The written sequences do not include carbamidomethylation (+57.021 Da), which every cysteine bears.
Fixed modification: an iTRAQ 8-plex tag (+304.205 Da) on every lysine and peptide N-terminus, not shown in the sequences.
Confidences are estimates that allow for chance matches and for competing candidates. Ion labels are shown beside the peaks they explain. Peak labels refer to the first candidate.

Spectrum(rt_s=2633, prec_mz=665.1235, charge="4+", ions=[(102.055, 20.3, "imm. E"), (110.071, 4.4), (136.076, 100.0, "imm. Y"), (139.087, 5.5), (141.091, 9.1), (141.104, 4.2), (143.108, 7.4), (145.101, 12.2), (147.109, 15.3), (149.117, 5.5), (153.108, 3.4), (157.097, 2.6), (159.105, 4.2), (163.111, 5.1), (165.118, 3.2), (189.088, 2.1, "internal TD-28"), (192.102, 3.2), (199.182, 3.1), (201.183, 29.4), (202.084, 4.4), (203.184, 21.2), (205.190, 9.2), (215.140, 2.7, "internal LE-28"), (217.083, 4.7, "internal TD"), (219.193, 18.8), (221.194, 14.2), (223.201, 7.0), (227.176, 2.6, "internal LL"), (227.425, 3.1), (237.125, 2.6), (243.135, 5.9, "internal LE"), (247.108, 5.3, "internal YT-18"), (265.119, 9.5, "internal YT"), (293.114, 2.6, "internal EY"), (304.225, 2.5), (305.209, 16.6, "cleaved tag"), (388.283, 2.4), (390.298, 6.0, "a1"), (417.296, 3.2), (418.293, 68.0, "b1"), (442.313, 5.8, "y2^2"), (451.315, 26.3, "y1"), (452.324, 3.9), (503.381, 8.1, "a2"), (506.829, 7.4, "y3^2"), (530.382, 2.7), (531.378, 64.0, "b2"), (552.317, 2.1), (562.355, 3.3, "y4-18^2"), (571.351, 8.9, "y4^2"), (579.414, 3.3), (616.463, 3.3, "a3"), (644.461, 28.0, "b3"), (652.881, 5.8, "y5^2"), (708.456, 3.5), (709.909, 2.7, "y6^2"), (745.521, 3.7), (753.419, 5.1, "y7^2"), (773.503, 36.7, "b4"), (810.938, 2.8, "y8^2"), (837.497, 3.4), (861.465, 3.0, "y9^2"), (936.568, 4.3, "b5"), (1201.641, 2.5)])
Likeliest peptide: LLLEYTDSNYEEKK
ID confidence: 99%
Lower-ranked matches: none in contention
Formula: C99[13C]21H193N26[15N]3O37
Monoisotopic mass: 2656.4728 Da
Explained intensity: 67%
Backbone bonds with an ion: 13 of 13
Order not fixed by the main ion series: none

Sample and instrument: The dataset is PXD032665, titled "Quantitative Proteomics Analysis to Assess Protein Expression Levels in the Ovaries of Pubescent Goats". Taxonomy: Capra hircus. Sample details: strain: Anhui white goat; material: ovary; itraq mix: prepubertal and pubertal ovaries. Enzyme: trypsin. Spectra were acquired on Q Exactive HF.